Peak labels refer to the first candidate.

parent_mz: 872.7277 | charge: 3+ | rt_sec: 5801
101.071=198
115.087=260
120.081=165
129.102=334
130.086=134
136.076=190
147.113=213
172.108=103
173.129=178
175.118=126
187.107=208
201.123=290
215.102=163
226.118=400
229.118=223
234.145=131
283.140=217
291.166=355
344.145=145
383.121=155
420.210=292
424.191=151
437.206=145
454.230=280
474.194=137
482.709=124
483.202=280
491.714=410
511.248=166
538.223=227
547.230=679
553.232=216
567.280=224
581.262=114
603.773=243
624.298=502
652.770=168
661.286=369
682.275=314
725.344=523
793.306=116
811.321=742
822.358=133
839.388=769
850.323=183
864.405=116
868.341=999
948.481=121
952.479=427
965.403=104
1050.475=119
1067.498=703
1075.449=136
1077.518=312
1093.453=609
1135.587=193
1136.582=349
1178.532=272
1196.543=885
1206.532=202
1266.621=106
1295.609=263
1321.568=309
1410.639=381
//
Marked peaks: 147.11 y1, 234.15 y2, 291.17 y3, 420.21 y4, 567.28 y5, 624.30 y6, 725.34 y7, 839.39 y8, 952.48 y9, 1067.50 y10, 1196.54 y11, 1295.61 y12, 1410.64 y13, 424.19 b5, 553.23 b6, 682.28 b7, 811.32 b8, 868.34 b9, 965.40 b10, 483.20 b10++, 1093.45 b11, 547.23 b11++, 1206.53 b12, 603.77 b12++, 1321.57 b13, 661.29 b13++, 129.10 y1-H2O, 130.09 y1-NH3, 822.36 y8-NH3, 1050.48 y10-NH3, 1178.53 y11-H2O, 793.31 b8-H2O, 850.32 b9-H2O, 474.19 b10-H2O++, 1075.45 b11-H2O, 538.22 b11-H2O++, 652.77 b13-NH3++, 101.07 a2, 187.11 int DV-CO, 201.12 int LD-CO, 215.10 int DV, 226.12 int PQ, 229.12 int LD, 283.14 int GPQ, 344.15 int DVE, 454.23 int PQLD, 120.08 imm. F
Peptide: GATGHEEEGPQLDVEDLNTGFEGSK (confidence 0.99)
Modifications: none
Intensity explained: 83%
Backbone bonds with an ion: 20 of 24
Source protein: Isoform 2 of Sarcalumenin (Srl, Q7TQ48-1)
Residues: 409-433
Order not fixed by the main ion series: G1-H5

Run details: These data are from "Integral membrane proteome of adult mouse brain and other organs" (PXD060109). Species sampled: Mus musculus. Experimental condition: genotype: wild type; material: skeletal muscle; extract: integral membrane fraction (carbonate-extracted); time: adult. The protein sample was treated with trypsin for digestion.